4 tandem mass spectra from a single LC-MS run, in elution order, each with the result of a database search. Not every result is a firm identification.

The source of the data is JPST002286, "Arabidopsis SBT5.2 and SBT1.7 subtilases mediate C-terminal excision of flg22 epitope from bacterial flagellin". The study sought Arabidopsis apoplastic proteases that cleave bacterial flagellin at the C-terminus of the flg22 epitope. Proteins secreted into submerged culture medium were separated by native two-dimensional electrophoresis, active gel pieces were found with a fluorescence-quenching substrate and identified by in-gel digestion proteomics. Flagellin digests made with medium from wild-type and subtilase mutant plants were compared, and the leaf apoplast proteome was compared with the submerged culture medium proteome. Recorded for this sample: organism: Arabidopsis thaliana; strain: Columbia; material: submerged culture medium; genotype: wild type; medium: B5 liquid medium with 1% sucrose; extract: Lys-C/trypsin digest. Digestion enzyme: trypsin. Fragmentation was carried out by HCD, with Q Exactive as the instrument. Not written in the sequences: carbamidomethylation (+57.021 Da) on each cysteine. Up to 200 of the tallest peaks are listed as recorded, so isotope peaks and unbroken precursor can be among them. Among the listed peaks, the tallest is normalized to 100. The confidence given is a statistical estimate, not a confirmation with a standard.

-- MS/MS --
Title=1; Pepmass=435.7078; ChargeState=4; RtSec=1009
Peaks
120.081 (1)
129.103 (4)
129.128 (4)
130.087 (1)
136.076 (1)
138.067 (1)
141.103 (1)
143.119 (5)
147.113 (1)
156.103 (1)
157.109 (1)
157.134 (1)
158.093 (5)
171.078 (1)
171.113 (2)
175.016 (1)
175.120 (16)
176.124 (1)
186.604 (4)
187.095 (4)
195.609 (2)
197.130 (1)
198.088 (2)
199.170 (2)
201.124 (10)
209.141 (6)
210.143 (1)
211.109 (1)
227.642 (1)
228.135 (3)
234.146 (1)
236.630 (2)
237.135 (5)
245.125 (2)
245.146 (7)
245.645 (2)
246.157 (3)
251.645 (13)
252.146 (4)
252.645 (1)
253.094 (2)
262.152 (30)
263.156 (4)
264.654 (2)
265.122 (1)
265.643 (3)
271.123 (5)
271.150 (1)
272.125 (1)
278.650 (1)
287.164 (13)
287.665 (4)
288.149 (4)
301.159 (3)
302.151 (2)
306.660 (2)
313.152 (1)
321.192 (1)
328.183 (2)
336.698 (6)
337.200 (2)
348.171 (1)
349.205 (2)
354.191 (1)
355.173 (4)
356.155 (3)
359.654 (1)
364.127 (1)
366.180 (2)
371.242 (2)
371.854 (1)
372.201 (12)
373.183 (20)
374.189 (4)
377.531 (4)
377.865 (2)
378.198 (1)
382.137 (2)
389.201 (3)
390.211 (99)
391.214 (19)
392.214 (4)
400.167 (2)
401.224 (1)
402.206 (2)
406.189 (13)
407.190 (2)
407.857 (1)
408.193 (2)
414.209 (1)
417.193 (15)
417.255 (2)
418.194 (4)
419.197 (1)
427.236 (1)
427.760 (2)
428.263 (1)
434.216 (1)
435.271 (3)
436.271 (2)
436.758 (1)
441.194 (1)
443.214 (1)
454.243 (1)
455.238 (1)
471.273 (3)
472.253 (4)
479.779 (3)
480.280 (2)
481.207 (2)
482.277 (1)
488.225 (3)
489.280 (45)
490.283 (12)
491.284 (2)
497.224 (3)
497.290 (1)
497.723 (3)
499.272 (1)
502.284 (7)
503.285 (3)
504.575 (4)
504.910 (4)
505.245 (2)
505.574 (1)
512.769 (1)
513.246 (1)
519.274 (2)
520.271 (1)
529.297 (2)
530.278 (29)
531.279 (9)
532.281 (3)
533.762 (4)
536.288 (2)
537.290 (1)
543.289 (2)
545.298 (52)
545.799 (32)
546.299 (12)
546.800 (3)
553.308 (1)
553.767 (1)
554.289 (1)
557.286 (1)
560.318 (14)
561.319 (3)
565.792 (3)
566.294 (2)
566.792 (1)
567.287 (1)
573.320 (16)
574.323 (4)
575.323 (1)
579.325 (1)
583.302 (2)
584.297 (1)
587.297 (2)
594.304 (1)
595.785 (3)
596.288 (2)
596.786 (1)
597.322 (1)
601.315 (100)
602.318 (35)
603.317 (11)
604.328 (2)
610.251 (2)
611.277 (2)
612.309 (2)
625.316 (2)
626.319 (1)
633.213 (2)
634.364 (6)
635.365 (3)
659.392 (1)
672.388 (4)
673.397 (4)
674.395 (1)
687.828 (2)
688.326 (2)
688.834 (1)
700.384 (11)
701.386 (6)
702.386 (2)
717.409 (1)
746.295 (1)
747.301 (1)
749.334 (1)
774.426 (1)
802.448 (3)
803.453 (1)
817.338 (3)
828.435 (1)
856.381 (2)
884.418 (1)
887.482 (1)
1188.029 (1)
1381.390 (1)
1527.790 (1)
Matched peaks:
ion	m/z
y1 +R	175.120
y2 +A	246.157
y3 +C	406.189
y4 +I	519.274
y6 +DD	749.334
y9²⁺ +PRK	565.792
y9³⁺	377.531
y11²⁺ +DE	687.828
y12³⁺ +H	504.575
b3 +DIH	366.180
b4 +D	481.207
b5 +E	610.251
b9²⁺	553.767
b10²⁺ +D	611.277
b10³⁺	407.857
y1-H2O	157.109
y1-NH3	158.093
b2-H2O	211.109
b3-H2O	348.171
a2	201.124
y1 iso1	176.124
y9³⁺ iso1	377.865
y9³⁺ iso2	378.198
y3 iso1	407.190
b10³⁺ iso1	408.193
y12³⁺ iso1	504.910
y12³⁺ iso2	505.245
y9²⁺ iso1	566.294
y9²⁺ iso2	566.792
y11²⁺ iso1	688.326
y11²⁺ iso2	688.834
Match: DIHDEPRKDDICAR (0.90)
Mass error: -2.1 ppm | Matched intensity: 10% | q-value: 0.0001

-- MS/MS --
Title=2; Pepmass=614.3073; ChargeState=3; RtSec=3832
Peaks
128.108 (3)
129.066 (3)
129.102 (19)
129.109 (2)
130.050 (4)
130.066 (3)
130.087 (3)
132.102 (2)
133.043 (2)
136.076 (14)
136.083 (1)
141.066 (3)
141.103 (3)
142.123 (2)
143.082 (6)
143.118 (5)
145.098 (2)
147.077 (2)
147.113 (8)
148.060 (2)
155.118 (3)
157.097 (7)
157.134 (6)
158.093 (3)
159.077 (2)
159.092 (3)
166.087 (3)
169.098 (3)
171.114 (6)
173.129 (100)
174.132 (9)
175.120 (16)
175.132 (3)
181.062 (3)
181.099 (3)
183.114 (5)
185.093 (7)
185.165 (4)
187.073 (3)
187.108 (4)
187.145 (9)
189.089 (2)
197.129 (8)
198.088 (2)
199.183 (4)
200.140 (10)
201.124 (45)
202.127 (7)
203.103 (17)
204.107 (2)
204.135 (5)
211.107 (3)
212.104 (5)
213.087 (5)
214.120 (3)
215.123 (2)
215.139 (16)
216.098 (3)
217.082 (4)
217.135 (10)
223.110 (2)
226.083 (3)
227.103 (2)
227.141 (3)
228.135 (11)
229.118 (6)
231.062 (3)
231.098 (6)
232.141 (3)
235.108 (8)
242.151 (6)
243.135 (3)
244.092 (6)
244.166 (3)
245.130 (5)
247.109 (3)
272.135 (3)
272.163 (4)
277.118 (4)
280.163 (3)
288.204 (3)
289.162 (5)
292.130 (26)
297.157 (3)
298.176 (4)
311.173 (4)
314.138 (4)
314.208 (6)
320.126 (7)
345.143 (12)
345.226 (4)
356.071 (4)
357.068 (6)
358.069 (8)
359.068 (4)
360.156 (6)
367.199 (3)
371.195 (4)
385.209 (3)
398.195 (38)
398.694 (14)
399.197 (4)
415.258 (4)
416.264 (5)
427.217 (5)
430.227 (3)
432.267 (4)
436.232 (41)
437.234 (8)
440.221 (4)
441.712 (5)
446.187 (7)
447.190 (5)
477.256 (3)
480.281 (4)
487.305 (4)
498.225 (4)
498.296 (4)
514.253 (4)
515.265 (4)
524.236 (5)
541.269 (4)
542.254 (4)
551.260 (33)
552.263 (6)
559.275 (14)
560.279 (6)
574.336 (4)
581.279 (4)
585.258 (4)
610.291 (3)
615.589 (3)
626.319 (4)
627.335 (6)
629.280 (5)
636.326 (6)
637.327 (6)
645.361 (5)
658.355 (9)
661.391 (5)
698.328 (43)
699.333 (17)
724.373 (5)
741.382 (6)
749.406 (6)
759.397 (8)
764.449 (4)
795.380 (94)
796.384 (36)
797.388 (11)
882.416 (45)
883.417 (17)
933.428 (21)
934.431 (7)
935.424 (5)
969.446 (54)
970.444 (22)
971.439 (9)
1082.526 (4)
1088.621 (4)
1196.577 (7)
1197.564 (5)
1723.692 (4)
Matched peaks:
ion	m/z
y1 +R	175.120
y2 +N	289.162
y3 +F	436.232
y4 +D	551.260
y5 +F	698.328
y6 +P	795.380
y6²⁺	398.195
y7 +S	882.416
y7²⁺	441.712
y8 +S	969.446
y9 +L	1082.526
y10 +N	1196.577
b2 +SI	201.124
b3 +I	314.208
b4 +T	415.258
b7 +TEN	759.397
y1-NH3	158.093
y2-NH3	272.135
b2-H2O	183.114
b5-H2O	498.296
b6-H2O	627.335
b7-H2O	741.382
a2	173.129
internal SP-CO	157.097
internal SP	185.093
internal IT-CO	187.145
internal IT-H2O	197.129
internal NL-CO	200.140
internal TT	203.103
internal TE-H2O	213.087
internal IT	215.139
internal EN-CO	216.098
internal PF-CO	217.135
internal EN-H2O	226.083
internal NL	228.135
internal TE	231.098
internal EN	244.092
internal PF	245.130
internal TEN	345.143
internal PFD	360.156
internal LSSP	385.209
internal TTEN	446.187
internal SPFD	447.190
a2 iso1	174.132
b2 iso1	202.127
internal TT iso1	204.107
y6²⁺ iso1	398.694
y6²⁺ iso2	399.197
y3 iso1	437.234
y4 iso1	552.263
y5 iso1	699.333
y6 iso1	796.384
y6 iso2	797.388
y7 iso1	883.417
y8 iso1	970.444
y8 iso2	971.439
Match: SIITTENLSSPFDFNR (0.99)
Mass error: -0.1 ppm | Matched intensity: 64% | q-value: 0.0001

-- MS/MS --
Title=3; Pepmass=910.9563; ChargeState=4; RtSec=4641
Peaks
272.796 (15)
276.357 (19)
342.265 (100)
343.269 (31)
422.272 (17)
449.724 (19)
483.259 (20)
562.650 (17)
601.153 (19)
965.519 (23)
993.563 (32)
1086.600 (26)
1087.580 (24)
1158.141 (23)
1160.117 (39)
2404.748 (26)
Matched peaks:
ion	m/z
y9	965.519
y18²⁺	993.563
y19²⁺ +W	1086.600
y20²⁺ +F	1160.117
b5	483.259
Match: SPQVAFQCAM[+15.9949]WFWNLNVRPVLDQGFGATTRK (0.60)

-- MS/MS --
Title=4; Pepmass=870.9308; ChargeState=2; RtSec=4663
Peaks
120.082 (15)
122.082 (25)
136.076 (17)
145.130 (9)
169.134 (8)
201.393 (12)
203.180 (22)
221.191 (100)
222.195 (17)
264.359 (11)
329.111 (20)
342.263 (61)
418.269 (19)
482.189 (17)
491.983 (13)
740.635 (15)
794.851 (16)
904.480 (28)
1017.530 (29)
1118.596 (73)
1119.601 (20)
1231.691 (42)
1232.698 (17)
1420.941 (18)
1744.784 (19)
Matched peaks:
ion	m/z
y4	418.269
y8	904.480
y9 +I	1017.530
y10 +T	1118.596
y11 +I	1231.691
b4-H2O	329.111
Imm-Y	136.076
y10 iso1	1119.601
y11 iso1	1232.698
Match: DSSGYITIDELESALK (0.90)
Mass error: +0.3 ppm | Matched intensity: 41% | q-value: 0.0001